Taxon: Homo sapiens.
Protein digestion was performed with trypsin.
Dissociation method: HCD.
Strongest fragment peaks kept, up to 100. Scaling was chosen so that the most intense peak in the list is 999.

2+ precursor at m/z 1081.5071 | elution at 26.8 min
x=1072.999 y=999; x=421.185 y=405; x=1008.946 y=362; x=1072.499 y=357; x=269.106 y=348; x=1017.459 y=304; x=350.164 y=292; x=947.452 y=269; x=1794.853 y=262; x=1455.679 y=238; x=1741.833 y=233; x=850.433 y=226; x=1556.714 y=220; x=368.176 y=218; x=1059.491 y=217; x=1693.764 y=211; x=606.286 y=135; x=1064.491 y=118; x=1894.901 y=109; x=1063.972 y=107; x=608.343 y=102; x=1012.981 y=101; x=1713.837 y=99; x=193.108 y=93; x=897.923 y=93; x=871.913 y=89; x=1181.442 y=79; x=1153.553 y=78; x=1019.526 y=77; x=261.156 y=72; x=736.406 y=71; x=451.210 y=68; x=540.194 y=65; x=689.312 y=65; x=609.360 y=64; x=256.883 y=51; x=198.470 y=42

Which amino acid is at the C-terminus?
Lysine, symbol K.

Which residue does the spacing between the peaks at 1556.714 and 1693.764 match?
The gap equals 137.050 and corresponds to histidine (H), which has a residue mass of 137.059.

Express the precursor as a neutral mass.
The expression (m/z − 1.00728) × 2 evaluates to 2161.000 Da.

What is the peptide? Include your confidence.
HMVTHTGVRAYQC[Carbamidomethyl]SIC[Carbamidomethyl]NK, probability 0.99

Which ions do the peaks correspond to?
y2	261.156
b2	269.106
b3-H2O	350.164
b3	368.176
y3	421.185
b4-H2O	451.210
b5	606.286
b6-H2O	689.312
y15++	897.923
y16++	947.452
y17++	1012.981
b9	1019.526
p-H2O++	1072.499
p-NH3++	1072.999
y12	1455.679
y13	1556.714
y14	1693.764
a15	1713.837
b15	1741.833
y15	1794.853

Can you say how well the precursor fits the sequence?
The theoretical value, m/z 1081.5062, yields a relative error of +0.8 ppm.

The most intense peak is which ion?
The annotation at m/z 1072.999 is p-NH3++, which stands for the whole peptide after loss of ammonia.